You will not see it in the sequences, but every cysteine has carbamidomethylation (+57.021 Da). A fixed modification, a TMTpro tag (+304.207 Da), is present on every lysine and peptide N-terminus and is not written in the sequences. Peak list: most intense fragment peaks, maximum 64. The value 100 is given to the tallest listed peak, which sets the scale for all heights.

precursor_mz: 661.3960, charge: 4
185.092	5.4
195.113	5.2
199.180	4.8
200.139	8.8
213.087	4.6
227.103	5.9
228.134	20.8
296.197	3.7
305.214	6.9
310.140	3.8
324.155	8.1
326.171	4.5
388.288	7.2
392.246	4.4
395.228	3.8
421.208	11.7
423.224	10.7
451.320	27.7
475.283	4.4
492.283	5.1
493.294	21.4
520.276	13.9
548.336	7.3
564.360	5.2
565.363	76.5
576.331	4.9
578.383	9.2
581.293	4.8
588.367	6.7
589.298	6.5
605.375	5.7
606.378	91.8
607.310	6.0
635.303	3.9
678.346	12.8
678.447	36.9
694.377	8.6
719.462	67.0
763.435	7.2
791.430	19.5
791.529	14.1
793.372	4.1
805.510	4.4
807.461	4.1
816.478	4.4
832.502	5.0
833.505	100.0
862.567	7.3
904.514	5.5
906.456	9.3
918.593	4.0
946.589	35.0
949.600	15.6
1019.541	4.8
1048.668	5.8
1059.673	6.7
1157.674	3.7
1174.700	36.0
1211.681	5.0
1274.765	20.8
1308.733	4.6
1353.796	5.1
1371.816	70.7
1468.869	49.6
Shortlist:
* STIINLLDPPPEVSALINK 99%
Mods: only the fixed ones
Monoisotopic mass: 2641.5551 Da
Precursor mass error: -0.1 ppm
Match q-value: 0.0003
Observed mass: 2641.555 Da
Stretches of unproven order: P11-E12
Fragment ions: 451.320 -> y(1); 565.363 -> y(2); 678.447 -> y(3); 791.529 -> y(4); 862.567 -> y(5); 949.600 -> y(6); 1048.668 -> y(7); 1274.765 -> y(9); 1371.816 -> y(10); 1468.869 -> y(11); 392.246 -> b(1); 493.294 -> b(2); 606.378 -> b(3); 719.462 -> b(4); 833.505 -> b(5); 946.589 -> b(6); 1059.673 -> b(7); 1174.700 -> b(8); 548.336 -> y(2)-NH3; 1353.796 -> y(10)-H2O; 475.283 -> b(2)-H2O; 588.367 -> b(3)-H2O; 816.478 -> b(5)-NH3; 1157.674 -> b(8)-NH3; 578.383 -> a(3); 805.510 -> a(5); 918.593 -> a(6); 185.092 -> int. DP-CO; 195.113 -> int. PP; 200.139 -> int. IN-CO; 213.087 -> int. DP; 227.103 -> int. PE; 228.134 -> int. IN; 310.140 -> int. DPP; 324.155 -> int. PPE; 326.171 -> int. LDP; 421.208 -> int. PPPE; 423.224 -> int. LDPP; 520.276 -> int. PPPEV; 581.293 -> int. PPEVSA; 607.310 -> int. PPPEVS; 305.214 -> intact tag

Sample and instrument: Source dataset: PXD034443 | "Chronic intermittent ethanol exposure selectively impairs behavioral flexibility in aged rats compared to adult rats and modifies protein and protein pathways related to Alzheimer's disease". In terms of species, the sample is from Rattus norvegicus. The digest was prepared with trypsin. MS instrument: Q Exactive HF.